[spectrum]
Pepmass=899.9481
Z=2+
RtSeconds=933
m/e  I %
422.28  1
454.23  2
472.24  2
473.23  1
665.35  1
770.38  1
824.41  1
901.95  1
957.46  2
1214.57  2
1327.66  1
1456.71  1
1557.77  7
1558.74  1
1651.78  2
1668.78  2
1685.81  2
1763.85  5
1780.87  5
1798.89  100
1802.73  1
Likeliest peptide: LQTELEQEYQDKFK (near certain)
Backbone bonds with an ion: 8 of 13
Annotated peaks: 422.28 -> y3, 454.23 -> b4-H2O, 472.24 -> b4, 665.35 -> y5, 770.38 -> y12-H2O²⁺, 824.41 -> b7-H2O, 957.46 -> y7, 1214.57 -> y9, 1327.66 -> y10, 1456.71 -> y11, 1557.77 -> y12, 1668.78 -> y13-NH3, 1685.81 -> y13, 1798.89 -> parent

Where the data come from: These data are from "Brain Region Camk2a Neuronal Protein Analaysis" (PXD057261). organism=Mus musculus. Recorded for this sample: extract: BONCAT-labelled protein enrichment (DBCO beads). Digested with trypsin. Tandem mass spectra were obtained on timsTOF Pro.